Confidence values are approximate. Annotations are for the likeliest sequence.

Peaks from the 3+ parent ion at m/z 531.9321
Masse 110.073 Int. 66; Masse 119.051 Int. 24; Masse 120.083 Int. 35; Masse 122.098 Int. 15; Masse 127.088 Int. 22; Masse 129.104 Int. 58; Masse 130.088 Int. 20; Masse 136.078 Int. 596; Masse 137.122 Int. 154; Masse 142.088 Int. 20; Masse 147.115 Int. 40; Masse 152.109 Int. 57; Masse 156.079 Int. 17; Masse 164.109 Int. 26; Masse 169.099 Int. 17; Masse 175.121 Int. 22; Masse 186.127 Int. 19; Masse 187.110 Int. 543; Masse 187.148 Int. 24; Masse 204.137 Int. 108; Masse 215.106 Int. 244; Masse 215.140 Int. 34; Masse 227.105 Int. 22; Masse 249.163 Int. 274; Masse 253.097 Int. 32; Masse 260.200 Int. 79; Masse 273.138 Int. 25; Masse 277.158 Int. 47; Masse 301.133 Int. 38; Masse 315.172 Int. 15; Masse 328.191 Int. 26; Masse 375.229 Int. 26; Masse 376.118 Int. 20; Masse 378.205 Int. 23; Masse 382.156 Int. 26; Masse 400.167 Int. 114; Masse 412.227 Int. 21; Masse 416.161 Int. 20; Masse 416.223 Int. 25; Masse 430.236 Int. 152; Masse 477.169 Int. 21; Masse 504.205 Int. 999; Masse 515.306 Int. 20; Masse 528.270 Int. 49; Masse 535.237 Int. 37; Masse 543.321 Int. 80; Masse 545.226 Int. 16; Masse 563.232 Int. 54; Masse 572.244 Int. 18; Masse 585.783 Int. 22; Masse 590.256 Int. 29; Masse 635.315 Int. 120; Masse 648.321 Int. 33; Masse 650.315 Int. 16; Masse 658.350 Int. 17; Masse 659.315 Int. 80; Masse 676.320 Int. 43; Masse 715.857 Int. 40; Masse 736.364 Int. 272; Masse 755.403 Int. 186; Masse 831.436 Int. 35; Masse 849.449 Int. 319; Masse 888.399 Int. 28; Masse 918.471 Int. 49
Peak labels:
m/z 147.12: y1
m/z 204.14: y2
m/z 430.24: y4
m/z 543.32: y5
m/z 658.35: y6
m/z 755.40: y7
m/z 378.21: y7++
m/z 918.47: y8
m/z 528.27: y9++
m/z 585.78: y10++
m/z 659.32: y11++
m/z 715.86: y12++
m/z 277.16: b2
m/z 676.32: b5
m/z 129.10: y1-H2O
m/z 130.09: y1-NH3
m/z 186.13: y2-H2O
m/z 187.11: y2-NH3
m/z 315.17: y3-H2O
m/z 412.23: y4-H2O
m/z 650.32: y11-H2O++
m/z 249.16: a2
m/z 648.32: a5
m/z 227.11: int. PE
m/z 253.10: int. DH
m/z 273.14: int. HY-CO
m/z 301.13: int. HY
m/z 400.17: int. FDH
m/z 416.16: int. DHY
m/z 563.23: int. FDHY
m/z 110.07: imm. H
m/z 120.08: imm. F
m/z 136.08: imm. Y
Putative peptide: YLFDHYPDLPEGK
P(correct): 99%
Elemental formula: C76H104N16O22
Calculated monoisotopic mass: 1592.7511 Da
Matched intensity: 51%
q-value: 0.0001
Protein match: Ribonuclease 3 (rnc, A0AAW9KB63)
Position in protein: 62-74
Organism: Carnobacterium maltaromaticum
Precursor neutral mass: 1592.774 Da
Order taken from the database: P10-E11

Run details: The proteins had been digested by trypsin. The instrument was Q Exactive HF-X, and the fragmentation method was HCD.